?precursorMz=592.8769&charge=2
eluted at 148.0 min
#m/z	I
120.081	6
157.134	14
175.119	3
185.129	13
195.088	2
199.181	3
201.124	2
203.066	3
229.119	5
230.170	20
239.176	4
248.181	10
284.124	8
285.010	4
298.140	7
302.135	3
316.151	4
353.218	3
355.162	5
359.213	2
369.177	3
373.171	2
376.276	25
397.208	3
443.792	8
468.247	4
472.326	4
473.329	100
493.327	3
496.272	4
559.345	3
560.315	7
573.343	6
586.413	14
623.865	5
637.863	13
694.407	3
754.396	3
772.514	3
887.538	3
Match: ALIDSVIPK(tmt)
Match probability: 99%
Mods: a TMT 6/10/11-plex tag on K9 | Formula: C52[13C]4H98N11[15N]O15 | Theoretical neutral mass: 1183.7379 Da | Observed mass: 1183.739 Da
Matched peaks: 157.134 = a2; 185.129 = b2; 201.124 = int ID-CO; 203.066 = int DS; 229.119 = int ID; 230.170 = cleaved tag; 284.124 = int DSV-H2O; 298.140 = int IDS-H2O; 302.135 = int DSV; 316.151 = int IDS; 376.276 = y1; 473.329 = y2; 586.413 = y3; 694.407 = b7-H2O; 772.514 = y5; 887.538 = y6

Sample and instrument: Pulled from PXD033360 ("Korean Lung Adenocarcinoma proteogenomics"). The sample was taken from Homo sapiens. Conditions of this sample: material: lung tissue; clinical group: never-smoker lung adenocarcinoma without EGFR or ALK alteration; extract: tryptic peptides, high-pH reversed-phase fraction, global proteome; fraction: 19. Digestion: trypsin. Instrument: Q Exactive (fragmentation by HCD).